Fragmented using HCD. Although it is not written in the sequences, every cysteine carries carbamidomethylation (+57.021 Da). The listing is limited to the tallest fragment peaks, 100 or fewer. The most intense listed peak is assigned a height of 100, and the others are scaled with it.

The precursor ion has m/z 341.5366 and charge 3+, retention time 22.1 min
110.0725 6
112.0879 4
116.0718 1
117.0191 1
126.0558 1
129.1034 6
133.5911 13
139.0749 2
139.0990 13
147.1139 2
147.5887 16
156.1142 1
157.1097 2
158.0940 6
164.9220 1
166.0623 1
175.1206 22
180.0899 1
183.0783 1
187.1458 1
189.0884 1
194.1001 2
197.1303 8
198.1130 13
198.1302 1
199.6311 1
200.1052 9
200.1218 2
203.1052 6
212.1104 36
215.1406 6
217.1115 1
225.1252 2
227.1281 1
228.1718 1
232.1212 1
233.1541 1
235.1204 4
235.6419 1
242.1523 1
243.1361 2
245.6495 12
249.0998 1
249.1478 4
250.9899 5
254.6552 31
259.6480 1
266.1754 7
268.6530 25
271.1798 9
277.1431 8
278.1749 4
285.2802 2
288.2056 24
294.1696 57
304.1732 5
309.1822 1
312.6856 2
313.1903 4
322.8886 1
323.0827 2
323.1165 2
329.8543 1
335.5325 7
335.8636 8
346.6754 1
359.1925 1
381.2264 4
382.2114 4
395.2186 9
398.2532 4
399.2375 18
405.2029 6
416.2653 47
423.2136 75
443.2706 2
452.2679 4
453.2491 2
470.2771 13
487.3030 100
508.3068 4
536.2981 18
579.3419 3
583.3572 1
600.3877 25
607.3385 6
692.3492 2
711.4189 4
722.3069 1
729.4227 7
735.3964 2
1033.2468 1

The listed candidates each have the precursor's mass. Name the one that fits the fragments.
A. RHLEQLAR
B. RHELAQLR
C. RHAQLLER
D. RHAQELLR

B
Matched b and y ions by option: 7 for A, 14 for B, 4 for C and 6 for D.

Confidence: secure
Explained peaks:
110.0725,immonium H
112.0879,immonium R-NH3
139.0749,b2-NH3 2+
147.5887,b2 2+
157.1097,y1-H2O
158.0940,y1-NH3
175.1206,y1
200.1052,int AQ
200.1218,y3-NH3 2+
203.1052,b3-H2O 2+
212.1104,b3 2+
215.1406,int EL-CO
225.1252,int EL-H2O
235.6419,y4-NH3 2+
242.1523,int QL
243.1361,int EL
259.6480,b4-H2O 2+
266.1754,a2
268.6530,b4 2+
271.1798,y2-NH3
277.1431,b2-NH3
288.2056,y2
294.1696,b2
304.1732,b5 2+
313.1903,int LAQ
335.5325,p-H2O 3+
335.8636,p-NH3 3+
359.1925,b6-H2O 2+
395.2186,a3
398.2532,y3-H2O
399.2375,y3-NH3
405.2029,b3-H2O
416.2653,y3
423.2136,b3
470.2771,y4-NH3
487.3030,y4
508.3068,a4
536.2981,b4
579.3419,a5
583.3572,y5-NH3
600.3877,y5
607.3385,b5
711.4189,y6-H2O
735.3964,b6